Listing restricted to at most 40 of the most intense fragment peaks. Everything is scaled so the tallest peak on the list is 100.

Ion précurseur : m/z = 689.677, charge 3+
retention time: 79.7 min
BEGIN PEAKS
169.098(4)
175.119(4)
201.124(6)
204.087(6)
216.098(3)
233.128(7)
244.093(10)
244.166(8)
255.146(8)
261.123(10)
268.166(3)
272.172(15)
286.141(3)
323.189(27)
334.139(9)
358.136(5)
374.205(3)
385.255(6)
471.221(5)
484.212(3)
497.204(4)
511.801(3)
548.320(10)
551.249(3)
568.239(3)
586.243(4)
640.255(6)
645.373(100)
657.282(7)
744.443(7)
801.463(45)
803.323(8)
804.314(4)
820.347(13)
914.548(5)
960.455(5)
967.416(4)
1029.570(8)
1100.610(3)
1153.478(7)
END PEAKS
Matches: {"NENLDAYFADIGVPYIPR": "99%"}
Modified residues: none
Chemical formula: C95H139N23O29
Intensity explained: 88%
Cleavages seen: 16 of 17
Protein match: Lipocalin/cytosolic fatty-acid binding domain-containing protein (PSYICH_LOCUS2060, A0A9P0CI40)
Assigned peaks:
175.119 y1
272.172 y2
385.255 y3
548.320 y4
645.373 y5
323.189 y5^2
744.443 y6
801.463 y7
914.548 y8
1029.570 y9
1100.610 y10
244.093 b2
358.136 b3
471.221 b4
586.243 b5
657.282 b6
820.347 b7
967.416 b8
1153.478 b10
255.146 y2-17
568.239 b5-18
640.255 b6-17
803.323 b7-17
216.098 a2
233.128 int PY-28
261.123 int PY
286.141 int DIG
334.139 int FAD
374.205 int PYI
497.204 int DAYF

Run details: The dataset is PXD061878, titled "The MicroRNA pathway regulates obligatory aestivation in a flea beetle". The sample was obtained from Psylliodes chrysocephalus. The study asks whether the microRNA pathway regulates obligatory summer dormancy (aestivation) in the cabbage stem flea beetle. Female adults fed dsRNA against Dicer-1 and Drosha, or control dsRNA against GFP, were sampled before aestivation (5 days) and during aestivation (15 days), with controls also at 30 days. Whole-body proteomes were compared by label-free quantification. Sample conditions: material: whole body, adult females (pool of 4). For digestion, trypsin was used. Instrument = Q Exactive; fragmentation = HCD.